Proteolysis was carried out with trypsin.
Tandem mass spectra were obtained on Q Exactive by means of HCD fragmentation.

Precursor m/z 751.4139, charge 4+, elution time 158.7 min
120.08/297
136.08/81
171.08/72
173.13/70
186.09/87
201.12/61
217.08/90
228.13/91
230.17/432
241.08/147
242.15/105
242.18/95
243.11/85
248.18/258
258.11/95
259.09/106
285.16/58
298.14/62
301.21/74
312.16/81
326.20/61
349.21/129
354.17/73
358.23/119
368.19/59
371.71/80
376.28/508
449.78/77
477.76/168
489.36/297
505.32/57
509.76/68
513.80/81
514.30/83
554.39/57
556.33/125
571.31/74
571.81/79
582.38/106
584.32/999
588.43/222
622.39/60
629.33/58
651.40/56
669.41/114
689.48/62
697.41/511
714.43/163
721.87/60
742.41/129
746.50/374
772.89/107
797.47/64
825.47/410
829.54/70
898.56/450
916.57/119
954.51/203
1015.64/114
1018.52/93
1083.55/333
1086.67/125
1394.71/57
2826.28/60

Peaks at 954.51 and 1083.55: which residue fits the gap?
The gap amounts to 129.04; the matching residue is glutamate (E) at residue mass 129.04.

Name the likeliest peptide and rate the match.
[TMT6plex]-AGPELQEELDTVGQGVAVSM[Oxidation]GTVLK[TMT6plex] (fairly confident)

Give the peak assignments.
173.13	int. TV-CO
186.09	int. GQ
201.12	int. TV
217.08	int. DT
228.13	int. GVA
230.17	tag ion
241.08	int. EE-H2O
242.15	int. LQ
243.11	int. GQG
258.11	int. QE
259.09	int. EE
285.16	int. VGQ
301.21	b1
358.23	b2
376.28	y1
489.36	y2
556.33	a4
584.32	b4
588.43	y3
669.41	a5
689.48	y4
697.41	b5
746.50	y5
797.47	a6
825.47	b6
829.54	y6-CH4SO
916.57	y7-CH4SO
954.51	b7
1015.64	y8-CH4SO
1083.55	b8
1086.67	y9-CH4SO
1394.71	b11-H2O